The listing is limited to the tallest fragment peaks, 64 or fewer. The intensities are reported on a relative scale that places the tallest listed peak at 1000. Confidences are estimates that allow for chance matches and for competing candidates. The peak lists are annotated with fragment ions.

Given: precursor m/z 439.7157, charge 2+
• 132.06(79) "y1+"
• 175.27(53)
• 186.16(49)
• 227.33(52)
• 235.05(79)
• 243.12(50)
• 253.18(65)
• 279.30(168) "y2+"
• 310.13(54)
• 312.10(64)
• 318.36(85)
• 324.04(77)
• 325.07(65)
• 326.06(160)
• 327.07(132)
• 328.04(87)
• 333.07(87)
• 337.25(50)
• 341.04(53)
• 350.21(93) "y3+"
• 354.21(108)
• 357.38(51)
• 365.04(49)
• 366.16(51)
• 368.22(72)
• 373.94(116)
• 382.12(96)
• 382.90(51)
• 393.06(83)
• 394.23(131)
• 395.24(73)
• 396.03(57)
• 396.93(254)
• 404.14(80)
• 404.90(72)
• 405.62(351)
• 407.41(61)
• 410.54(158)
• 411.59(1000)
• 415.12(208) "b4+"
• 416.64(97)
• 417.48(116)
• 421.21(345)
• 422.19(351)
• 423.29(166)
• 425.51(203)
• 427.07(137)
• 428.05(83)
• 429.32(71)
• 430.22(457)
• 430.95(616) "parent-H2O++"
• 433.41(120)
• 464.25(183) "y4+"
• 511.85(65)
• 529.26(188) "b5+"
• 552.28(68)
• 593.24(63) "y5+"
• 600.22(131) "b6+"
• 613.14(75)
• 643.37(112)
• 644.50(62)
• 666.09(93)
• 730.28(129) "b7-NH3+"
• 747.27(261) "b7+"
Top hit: GDLENAFL [very high, 99%]
PTMs: none
Formula: C39H59N9O14
Monoisotopic mass: 877.4181 Da
Intensity explained: 24%
Cleavages seen: 5 of 7
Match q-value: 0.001
Termini: one end was not made by the enzyme
Residues whose order the peaks leave open: G1-L3

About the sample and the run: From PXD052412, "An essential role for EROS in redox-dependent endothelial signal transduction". Sample: Homo sapiens. Proteolysis: trypsin. Tandem mass spectra were obtained on LTQ Orbitrap Elite by means of CID fragmentation. Low-resolution MS/MS; allow 0.5 m/z on fragment masses.